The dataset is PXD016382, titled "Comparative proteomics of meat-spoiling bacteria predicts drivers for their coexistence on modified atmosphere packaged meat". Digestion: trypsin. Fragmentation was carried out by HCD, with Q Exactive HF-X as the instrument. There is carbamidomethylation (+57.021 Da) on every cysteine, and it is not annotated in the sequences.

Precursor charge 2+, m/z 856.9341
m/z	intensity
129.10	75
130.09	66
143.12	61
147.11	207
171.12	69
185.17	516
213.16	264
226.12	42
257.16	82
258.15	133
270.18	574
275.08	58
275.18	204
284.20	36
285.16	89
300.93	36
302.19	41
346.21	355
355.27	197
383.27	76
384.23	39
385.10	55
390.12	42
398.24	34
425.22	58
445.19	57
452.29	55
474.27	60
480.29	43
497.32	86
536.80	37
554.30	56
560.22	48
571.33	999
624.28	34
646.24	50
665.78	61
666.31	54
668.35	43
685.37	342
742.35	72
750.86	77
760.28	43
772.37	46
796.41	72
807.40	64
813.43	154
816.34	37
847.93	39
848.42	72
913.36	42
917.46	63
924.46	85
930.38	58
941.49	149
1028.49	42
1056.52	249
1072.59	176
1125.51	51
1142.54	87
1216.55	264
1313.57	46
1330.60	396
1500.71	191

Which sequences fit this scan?
- VIGLNCDQQNPQAQK (confident, 99%)

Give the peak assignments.
y1+ 147.11, y2+ 275.18, y3+ 346.21, y4+ 474.27, y5+ 571.33, y6+ 685.37, y7+ 813.43, y8+ 941.49, y9+ 1056.52, y10+ 1216.55, y11+ 1330.60, y13+ 1500.71, y13++ 750.86, y14++ 807.40, b2+ 213.16, b3+ 270.18, b4+ 383.27, b5+ 497.32, b7+ 772.37, b9+ 1028.49, b10+ 1142.54, y1-H2O+ 129.10, y1-NH3+ 130.09, y2-H2O+ 257.16, y2-NH3+ 258.15, y5-NH3+ 554.30, y6-NH3+ 668.35, y7-NH3+ 796.41, y8-NH3+ 924.46, y11-NH3+ 1313.57, y13-NH3++ 742.35, b5-NH3+ 480.29, b10-NH3+ 1125.51, a2+ 185.17, a4+ 355.27, precursor-H2O++ 847.93, precursor-NH3++ 848.42, int IG-CO 143.12, int IG 171.12, int PQ 226.12, int NC 275.08, int IGL 284.20, int GLN 285.16, int NCD 390.12, int IGLN 398.24, int PQAQ 425.22, int GLNC 445.19

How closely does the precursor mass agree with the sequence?
Error +13.1 ppm vs. calculated m/z 856.9229.

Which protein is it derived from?
N-acetyltransferase (CKN69_07025, A0A2R8A355, Carnobacterium divergens), residues 146 to 160; the same sequence is also encoded elsewhere (other genes: 1).

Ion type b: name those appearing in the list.
b2, b3, b4, b5, b7, b9 and b10.

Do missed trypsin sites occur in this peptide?
There are none.